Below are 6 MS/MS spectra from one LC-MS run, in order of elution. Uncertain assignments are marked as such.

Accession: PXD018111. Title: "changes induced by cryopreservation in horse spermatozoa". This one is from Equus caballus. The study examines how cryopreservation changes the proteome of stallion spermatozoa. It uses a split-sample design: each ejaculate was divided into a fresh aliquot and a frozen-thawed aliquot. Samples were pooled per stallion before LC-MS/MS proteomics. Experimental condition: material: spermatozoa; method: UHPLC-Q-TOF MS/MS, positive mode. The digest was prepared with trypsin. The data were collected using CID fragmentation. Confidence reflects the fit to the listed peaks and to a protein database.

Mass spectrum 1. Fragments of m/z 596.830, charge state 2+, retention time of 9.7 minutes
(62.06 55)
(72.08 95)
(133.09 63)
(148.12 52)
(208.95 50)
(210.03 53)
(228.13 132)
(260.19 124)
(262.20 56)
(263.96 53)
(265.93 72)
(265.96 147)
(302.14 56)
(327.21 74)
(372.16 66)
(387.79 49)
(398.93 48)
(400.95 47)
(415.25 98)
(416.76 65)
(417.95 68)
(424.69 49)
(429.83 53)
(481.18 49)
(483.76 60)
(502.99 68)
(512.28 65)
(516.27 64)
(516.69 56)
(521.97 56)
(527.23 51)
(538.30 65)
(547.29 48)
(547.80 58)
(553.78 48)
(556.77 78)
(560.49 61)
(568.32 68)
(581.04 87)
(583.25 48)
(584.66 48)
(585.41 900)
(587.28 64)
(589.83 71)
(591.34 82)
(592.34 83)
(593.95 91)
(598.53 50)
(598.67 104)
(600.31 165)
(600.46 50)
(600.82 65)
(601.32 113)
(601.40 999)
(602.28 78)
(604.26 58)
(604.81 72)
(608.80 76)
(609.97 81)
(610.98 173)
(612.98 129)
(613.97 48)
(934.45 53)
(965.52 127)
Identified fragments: 260.19: y2 +IK, 965.52: y8, 547.29: y9^2 +Q, 228.13: b2 +VQ, 327.21: b3 +V, 538.30: y9-H2O^2, 602.28: b5-NH3, 72.08: Imm-V
Sequence: VQVEYKGEIK (good, 90%)
PTMs: none; Calculated monoisotopic mass: 1191.6499 Da; Matched intensity: 12%; Taxon: Equus caballus; Measured neutral mass: 1191.645 Da; Residues the ladder does not order: E4-E8, I9-K10

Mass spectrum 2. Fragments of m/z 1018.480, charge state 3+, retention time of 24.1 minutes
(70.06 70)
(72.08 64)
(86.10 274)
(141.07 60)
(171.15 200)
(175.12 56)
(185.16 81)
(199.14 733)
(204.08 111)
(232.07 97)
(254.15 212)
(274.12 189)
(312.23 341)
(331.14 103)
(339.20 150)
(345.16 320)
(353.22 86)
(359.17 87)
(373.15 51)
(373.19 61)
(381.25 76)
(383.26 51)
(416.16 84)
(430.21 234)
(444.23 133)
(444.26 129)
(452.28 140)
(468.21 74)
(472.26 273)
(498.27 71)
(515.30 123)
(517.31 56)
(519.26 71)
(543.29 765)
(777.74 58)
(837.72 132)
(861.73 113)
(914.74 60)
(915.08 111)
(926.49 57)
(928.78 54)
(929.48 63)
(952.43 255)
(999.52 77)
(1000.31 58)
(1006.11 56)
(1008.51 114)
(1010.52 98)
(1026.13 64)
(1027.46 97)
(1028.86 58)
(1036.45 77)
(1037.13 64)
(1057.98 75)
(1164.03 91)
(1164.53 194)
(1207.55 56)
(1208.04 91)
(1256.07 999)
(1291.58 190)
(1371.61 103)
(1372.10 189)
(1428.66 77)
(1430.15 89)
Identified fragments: 519.26: y5, 1057.98: y19^2, 1164.03: y21^2 +PD, 1207.55: y22^2 +S, 1256.07: y23^2 +P, 1291.58: y24^2 +A, 1371.61: y25^2 +C[Carbamidomethyl], 914.74: y25^3, 952.43: y26^3 +I, 199.14: b2 +VV, 312.23: b3 +I, 472.26: b4 +C[Carbamidomethyl], 543.29: b5 +A, 1010.52: b10, 171.15: a2, 444.26: a4, 515.30: a5, 232.07: internal C[Carbamidomethyl]A, 274.12: internal IC[Carbamidomethyl], 345.16: internal IC[Carbamidomethyl]A, 373.15: internal PGSM, 373.19: internal VIC[Carbamidomethyl], 444.23: internal VIC[Carbamidomethyl]A, 468.21: internal PSPDA, 70.06: Imm-P, 72.08: Imm-V, 86.10: Imm-L/I, 915.08: y25^3 isotope, 1164.53: y21^2 isotope, 1372.10: y25^2 isotope
Sequence: VVIC[Carbamidomethyl]APSPDAPMFVMGVNEKDYNPGSMK (good, 90%)
PTMs: carbamidomethylation on C4; Calculated monoisotopic mass: 3052.4167 Da; Matched intensity: 68%; Taxon: Equus caballus; Measured neutral mass: 3052.418 Da; Residues the ladder does not order: P8-D9, P11-N23, P24-K28

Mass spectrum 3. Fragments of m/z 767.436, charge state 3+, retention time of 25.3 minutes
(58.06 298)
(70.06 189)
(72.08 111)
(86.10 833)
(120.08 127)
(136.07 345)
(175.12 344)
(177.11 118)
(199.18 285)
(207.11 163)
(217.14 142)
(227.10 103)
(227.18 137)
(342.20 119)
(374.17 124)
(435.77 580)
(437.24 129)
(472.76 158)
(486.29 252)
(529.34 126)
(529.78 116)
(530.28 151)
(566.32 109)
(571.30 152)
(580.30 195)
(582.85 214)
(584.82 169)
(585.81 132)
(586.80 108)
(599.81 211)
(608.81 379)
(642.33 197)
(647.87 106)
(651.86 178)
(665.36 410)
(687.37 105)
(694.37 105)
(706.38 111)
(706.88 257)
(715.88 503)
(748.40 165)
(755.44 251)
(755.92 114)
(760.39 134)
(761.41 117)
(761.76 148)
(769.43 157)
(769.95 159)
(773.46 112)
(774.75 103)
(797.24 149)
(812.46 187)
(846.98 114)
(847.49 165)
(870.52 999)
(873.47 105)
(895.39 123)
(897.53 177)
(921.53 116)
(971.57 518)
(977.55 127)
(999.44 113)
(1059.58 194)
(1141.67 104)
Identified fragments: 175.12: y1 +R, 529.34: y4 +QLI, 773.46: y6 +ML, 870.52: y7 +P, 435.77: y7^2, 971.57: y8 +T, 486.29: y8^2, 1141.67: y10 +GI, 921.53: y18^2, 760.39: b7, 873.47: b8 +I, 437.24: b8^2, 472.76: b9^2 +A, 529.78: b11^2 +GG, 580.30: b12^2 +T, 608.81: b13^2 +G, 665.36: b14^2 +I, 715.88: b15^2 +T, 571.30: b12-H2O^2, 599.81: b13-H2O^2, 706.88: b15-H2O^2, 761.41: parent-H2O^3, 761.76: parent-NH3^3, 199.18: internal LI-CO, 227.18: internal LI, 70.06: Imm-P, 86.10: Imm-L/I, 530.28: b11^2 isotope
Sequence: LAHHLGMIAGGTGITPMLQLIR (good, 90%)
PTMs: none; Calculated monoisotopic mass: 2299.2657 Da; Matched intensity: 59%; Taxon: Equus caballus; Measured neutral mass: 2299.286 Da; Residues the ladder does not order: L1-H4, L5-M7, M17-L18, Q19-I21

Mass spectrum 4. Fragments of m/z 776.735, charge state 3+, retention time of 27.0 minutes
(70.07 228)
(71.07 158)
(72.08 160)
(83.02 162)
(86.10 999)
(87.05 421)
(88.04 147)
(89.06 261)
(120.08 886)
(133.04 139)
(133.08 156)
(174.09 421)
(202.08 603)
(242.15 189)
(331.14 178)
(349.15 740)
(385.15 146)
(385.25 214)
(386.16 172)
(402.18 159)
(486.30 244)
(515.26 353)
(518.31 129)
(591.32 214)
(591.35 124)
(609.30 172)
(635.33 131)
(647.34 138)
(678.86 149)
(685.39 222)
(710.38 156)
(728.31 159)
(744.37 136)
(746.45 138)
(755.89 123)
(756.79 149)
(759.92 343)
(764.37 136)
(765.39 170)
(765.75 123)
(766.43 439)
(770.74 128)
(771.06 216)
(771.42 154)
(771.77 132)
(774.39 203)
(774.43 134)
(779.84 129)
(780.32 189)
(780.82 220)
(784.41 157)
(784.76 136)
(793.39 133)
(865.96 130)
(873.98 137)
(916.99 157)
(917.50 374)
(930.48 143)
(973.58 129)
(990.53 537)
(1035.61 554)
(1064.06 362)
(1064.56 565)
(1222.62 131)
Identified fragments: 685.39: y6, 759.92: y15^2, 916.99: y18^2 +SNI, 990.53: y19^2 +F, 1064.06: y20^2 +F, 202.08: b2 +NS, 349.15: b3 +F, 331.14: b3-H2O, 87.05: a1, 174.09: a2, 770.74: parent-H2O^3, 771.06: parent-NH3^3, 242.15: internal LAG, 70.07: Imm-P, 86.10: Imm-L/I, 88.04: Imm-D, 120.08: Imm-F, 1064.56: y20^2 isotope
Sequence: NSFFSNIILAGGSTSFPGLDKR (tentative, 60%)
Measured neutral mass: 2327.183 Da

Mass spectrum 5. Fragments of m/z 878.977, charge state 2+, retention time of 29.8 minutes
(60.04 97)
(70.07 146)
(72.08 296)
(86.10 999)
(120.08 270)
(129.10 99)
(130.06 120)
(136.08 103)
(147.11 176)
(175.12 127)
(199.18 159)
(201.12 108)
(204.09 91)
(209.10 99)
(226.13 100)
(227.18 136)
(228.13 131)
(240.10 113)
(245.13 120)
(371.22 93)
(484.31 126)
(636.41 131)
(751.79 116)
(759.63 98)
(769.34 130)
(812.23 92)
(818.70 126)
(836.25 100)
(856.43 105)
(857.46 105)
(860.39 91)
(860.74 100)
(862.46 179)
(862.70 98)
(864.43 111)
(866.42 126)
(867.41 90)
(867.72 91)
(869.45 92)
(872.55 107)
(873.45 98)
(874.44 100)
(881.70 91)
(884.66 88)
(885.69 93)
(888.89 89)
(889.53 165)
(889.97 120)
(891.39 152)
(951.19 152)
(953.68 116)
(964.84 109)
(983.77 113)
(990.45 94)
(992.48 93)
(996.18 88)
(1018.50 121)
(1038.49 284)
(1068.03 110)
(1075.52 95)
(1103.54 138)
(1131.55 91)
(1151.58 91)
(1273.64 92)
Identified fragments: 147.11: y1 +K, 891.39: y7, 990.45: y8 +V, 1103.54: y9 +L, 1273.64: y11 +GL, 484.31: b5, 129.10: y1-H2O, 636.41: b7-H2O, 60.04: Imm-S, 72.08: Imm-V, 86.10: Imm-L/I
Sequence: LGSLIGLLVEEGQDWK (good, 90%)
PTMs: none; Calculated monoisotopic mass: 1755.9407 Da; Matched intensity: 28%; Taxon: Equus caballus; Measured neutral mass: 1755.939 Da; Residues the ladder does not order: L1-I5, G6-L7, E10-W15

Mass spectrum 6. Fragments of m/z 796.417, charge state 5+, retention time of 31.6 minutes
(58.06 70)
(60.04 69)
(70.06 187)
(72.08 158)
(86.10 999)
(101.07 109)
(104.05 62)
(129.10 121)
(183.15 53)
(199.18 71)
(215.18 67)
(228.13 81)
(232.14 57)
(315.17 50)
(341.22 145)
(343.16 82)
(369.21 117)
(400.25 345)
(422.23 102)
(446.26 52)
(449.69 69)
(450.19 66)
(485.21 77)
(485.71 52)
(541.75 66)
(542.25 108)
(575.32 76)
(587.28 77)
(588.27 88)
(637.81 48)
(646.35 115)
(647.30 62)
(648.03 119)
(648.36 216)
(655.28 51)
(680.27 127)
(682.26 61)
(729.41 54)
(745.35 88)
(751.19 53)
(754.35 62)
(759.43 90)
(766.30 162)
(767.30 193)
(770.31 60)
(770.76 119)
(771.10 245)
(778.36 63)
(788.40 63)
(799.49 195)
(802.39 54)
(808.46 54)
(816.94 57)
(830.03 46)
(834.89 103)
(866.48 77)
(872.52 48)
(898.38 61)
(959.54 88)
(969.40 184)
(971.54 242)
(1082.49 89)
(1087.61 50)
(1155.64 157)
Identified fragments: 729.41: y6, 816.94: y14^2, 866.48: y15^2 +V, 971.54: y17^2 +PI, 648.03: y17^3, 1155.64: y21^2, 770.76: y21^3, 808.46: y22^3 +L, 655.28: b6, 770.31: b7 +D, 898.38: b8 +Q, 449.69: b8^2, 969.40: b9 +A, 485.21: b9^2, 1082.49: b10 +I, 541.75: b10^2, 778.36: b14^2, 834.89: b15^2 +L, 228.13: internal LN, 341.22: internal LNL, 369.21: internal LPTG, 60.04: Imm-S, 70.06: Imm-P, 72.08: Imm-V, 86.10: Imm-L/I, 101.07: Imm-Q, 104.05: Imm-M, 648.36: y17^3 isotope, 771.10: y21^3 isotope
Sequence: HLEGMSDQAIMDLNLPTGIPIVYELDAALKPTKPMR (good, 90%)
PTMs: none; Calculated monoisotopic mass: 3977.0465 Da; Matched intensity: 57%; Taxon: Equus caballus; Measured neutral mass: 3977.049 Da; Residues the ladder does not order: H1-S6, M11-N14, P16-I19, P20-I21, Y23-K30, P31-R36